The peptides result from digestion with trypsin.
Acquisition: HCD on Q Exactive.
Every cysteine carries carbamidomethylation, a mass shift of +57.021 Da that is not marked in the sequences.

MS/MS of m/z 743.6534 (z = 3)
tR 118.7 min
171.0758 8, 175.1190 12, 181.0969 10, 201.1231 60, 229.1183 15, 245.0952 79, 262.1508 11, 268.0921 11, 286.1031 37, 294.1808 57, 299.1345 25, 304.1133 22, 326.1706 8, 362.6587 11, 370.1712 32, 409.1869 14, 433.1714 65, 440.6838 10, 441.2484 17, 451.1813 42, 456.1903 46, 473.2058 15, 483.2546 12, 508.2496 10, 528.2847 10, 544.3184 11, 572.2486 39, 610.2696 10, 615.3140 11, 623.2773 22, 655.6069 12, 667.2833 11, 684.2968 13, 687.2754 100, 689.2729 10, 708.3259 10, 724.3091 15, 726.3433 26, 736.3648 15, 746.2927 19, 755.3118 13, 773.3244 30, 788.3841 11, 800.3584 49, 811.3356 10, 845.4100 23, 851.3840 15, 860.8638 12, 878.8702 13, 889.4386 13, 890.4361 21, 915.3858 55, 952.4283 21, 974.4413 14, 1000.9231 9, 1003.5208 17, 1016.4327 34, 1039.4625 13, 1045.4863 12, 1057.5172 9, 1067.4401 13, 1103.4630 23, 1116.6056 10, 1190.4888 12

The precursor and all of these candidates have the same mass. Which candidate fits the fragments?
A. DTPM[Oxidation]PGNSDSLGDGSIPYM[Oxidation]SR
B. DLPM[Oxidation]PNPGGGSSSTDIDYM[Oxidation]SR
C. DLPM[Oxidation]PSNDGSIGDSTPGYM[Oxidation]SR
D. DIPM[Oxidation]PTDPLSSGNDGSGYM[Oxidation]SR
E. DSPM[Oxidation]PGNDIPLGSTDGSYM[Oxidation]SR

Choose B, DLPM[Oxidation]PNPGGGSSSTDIDYM[Oxidation]SR.

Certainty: 0.99
Fragment matches: 175.1190 = y1, 262.1508 = y2, 409.1869 = y3, 572.2486 = y4, 687.2754 = y5, 800.3584 = y6, 915.3858 = y7, 1016.4327 = y8, 1103.4630 = y9, 1190.4888 = y10, 773.3244 = y15 2+, 878.8702 = y17 2+, 1000.9231 = y19 2+, 229.1183 = b2, 326.1706 = b3, 473.2058 = b4, 684.2968 = b6, 952.4283 = b10, 1039.4625 = b11, 508.2496 = y4-CH4SO, 623.2773 = y5-CH4SO, 736.3648 = y6-CH4SO, 851.3840 = y7-CH4SO, 667.2833 = b6-NH3, 201.1231 = a2, 286.1031 = STD-H2O internal, 304.1133 = STD internal, 456.1903 = PM[Oxidation]PN internal